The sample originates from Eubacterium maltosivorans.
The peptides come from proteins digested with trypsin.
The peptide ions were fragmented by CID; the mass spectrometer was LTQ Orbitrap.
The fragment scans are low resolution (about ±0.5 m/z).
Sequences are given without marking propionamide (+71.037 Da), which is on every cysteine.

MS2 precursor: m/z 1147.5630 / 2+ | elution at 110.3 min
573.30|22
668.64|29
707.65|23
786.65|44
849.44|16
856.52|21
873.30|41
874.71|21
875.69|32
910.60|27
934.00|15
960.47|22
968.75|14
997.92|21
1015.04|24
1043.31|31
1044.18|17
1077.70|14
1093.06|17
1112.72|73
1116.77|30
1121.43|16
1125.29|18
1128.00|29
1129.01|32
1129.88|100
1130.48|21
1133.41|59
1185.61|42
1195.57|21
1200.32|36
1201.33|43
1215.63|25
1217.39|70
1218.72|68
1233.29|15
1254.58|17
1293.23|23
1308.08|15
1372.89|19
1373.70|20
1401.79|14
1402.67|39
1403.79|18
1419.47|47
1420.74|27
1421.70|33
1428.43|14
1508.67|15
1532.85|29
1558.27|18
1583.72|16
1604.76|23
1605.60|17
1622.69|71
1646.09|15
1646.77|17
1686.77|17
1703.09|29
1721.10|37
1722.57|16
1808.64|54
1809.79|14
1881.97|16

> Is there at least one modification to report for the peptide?
No modifications to list.

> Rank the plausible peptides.
MITDMGLLTTCGLSNVSNGAPK
Confidence: 0.99

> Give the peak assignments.
y6 at 573.30, y9 at 873.30, y11 at 1043.31, y12 at 1217.39, y14 at 1419.47, y15 at 1532.85, b10 at 1077.70, b13 at 1421.70, b14 at 1508.67, b15 at 1622.69, b17 at 1808.64, b15-18 at 1604.76, y11 iso1 at 1044.18, b15-18 iso1 at 1605.60, b17 iso1 at 1809.79

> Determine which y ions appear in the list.
y6, y9, y11, y12, y14 and y15.

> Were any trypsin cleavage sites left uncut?
Zero missed sites.

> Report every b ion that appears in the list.
b10, b13, b14, b15 and b17.

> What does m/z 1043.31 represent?
The annotation at m/z 1043.31 is y11, which stands for the last 11 residues (GLSNVSNGAPK), charge 1+.